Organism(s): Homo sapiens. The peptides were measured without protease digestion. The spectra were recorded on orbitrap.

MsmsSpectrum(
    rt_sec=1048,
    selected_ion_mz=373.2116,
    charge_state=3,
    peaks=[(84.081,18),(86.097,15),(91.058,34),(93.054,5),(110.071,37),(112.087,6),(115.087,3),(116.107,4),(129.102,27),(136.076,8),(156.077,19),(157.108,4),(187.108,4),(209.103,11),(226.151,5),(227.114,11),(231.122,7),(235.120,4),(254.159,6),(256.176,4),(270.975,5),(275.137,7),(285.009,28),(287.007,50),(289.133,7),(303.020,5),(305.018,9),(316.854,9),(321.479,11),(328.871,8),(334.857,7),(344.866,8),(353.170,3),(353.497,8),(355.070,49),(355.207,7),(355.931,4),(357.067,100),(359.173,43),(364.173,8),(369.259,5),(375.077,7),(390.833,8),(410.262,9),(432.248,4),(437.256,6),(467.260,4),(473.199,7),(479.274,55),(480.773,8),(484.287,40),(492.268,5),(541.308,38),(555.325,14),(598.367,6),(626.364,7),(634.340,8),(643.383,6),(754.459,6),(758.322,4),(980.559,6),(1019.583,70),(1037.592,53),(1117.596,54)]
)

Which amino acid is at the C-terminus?
H = histidine.

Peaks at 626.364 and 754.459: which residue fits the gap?
The residue matching the gap of 128.095 is lysine (K), residue mass 128.095.

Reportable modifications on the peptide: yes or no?
No.

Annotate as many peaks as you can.
156.077 y1; 227.114 y2; 364.173 y3; 492.268 y4; 634.340 y6; 256.176 b2; 369.259 b3; 484.287 b4; 555.325 b5; 626.364 b6; 754.459 b7; 209.103 y2-H2O; 467.260 b4-NH3; 437.256 b8-H2O^2; 598.367 a6; 84.081 K-NH3 immonium; 86.097 L/I immonium; 110.071 H immonium; 112.087 R-NH3 immonium

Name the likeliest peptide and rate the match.
RVIDAAKHAH (secure)

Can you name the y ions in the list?
y1, y2, y3, y4 and y6.